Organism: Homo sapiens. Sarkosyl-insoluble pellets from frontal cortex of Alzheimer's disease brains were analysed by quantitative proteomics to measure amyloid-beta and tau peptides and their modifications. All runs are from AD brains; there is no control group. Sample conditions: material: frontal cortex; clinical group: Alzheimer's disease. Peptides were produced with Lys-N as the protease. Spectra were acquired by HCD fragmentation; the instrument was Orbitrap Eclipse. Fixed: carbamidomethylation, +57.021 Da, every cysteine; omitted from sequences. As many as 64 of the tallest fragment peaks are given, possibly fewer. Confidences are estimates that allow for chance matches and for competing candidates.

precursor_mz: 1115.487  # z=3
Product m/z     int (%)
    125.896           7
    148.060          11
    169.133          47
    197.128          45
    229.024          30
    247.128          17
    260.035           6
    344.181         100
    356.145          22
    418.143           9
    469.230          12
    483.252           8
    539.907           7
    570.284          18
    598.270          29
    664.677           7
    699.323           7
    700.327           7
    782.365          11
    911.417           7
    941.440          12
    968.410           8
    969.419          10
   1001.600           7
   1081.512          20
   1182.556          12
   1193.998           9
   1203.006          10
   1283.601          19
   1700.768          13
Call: KGPAESPDEGITTTEGEGECEQTPEELEPVE
ID confidence: very likely
Mods: only the fixed ones
Matched intensity: 76%
Backbone bonds with an ion: 11 of 30
Taxon: Homo sapiens
Observed mass: 3343.439 Da
Peak annotations:
148.06: y1
247.13: y2
344.18: y3
941.44: y8
483.25: b5
570.28: b6
782.37: b8
911.42: b9
1081.51: b11
1182.56: b12
1283.60: b13
1194.00: b23-NH3++
169.13: internal PV-CO
197.13: internal PV
356.15: internal PEE
469.23: internal PEEL
598.27: internal PEELE